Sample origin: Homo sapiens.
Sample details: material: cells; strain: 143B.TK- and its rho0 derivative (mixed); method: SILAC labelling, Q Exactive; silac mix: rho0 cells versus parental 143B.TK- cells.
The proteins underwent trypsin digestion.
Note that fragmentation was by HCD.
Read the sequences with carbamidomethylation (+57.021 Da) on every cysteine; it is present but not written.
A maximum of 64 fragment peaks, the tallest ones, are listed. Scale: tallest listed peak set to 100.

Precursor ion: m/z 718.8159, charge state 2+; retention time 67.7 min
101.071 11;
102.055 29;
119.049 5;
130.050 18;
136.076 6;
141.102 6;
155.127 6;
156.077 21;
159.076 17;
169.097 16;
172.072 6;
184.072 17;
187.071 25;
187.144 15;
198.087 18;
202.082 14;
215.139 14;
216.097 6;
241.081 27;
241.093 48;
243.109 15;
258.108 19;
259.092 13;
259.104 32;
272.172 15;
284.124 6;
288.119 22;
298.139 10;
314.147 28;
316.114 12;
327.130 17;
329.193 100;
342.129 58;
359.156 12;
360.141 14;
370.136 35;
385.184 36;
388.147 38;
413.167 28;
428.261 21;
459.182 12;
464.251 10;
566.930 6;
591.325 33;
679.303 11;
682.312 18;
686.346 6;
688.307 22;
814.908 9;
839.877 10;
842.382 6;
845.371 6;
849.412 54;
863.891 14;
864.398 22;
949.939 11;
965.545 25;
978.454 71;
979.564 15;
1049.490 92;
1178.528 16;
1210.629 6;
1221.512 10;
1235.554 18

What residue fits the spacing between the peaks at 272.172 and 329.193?
Measured gap 57.021 versus residue mass 57.021: a match to glycine (G).

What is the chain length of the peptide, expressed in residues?
Peptide length = 13 residues.

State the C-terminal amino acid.
It is arginine (R).

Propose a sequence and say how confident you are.
[Carbamyl]-GTGEAEEEYVGPR [99%]

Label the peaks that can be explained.
272.172 [y2], 329.193 [y3], 428.261 [y4], 591.325 [y5], 849.412 [y7], 978.454 [y8], 1049.490 [y9], 1178.528 [y10], 1235.554 [y11], 202.082 [b2], 259.104 [b3], 388.147 [b4], 459.182 [b5], 184.072 [b2-H2O], 241.093 [b3-H2O], 370.136 [b4-H2O], 159.076 [int(TG)], 187.071 [int(GE)], 241.081 [int(EE-H2O)], 258.108 [int(GEA)], 259.092 [int(EE)], 288.119 [int(TGE)], 359.156 [int(TGEA)], 102.055 [imm(E)], 136.076 [imm(Y)]

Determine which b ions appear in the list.
b2, b3, b4 and b5.

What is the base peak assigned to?
m/z 329.193: y3, the last 3 residues (GPR), charge 1+.

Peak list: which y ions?
y2, y3, y4, y5, y7, y8, y9, y10 and y11.

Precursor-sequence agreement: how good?
The calculated m/z comes out at 718.8181, for an error of -3.0 ppm.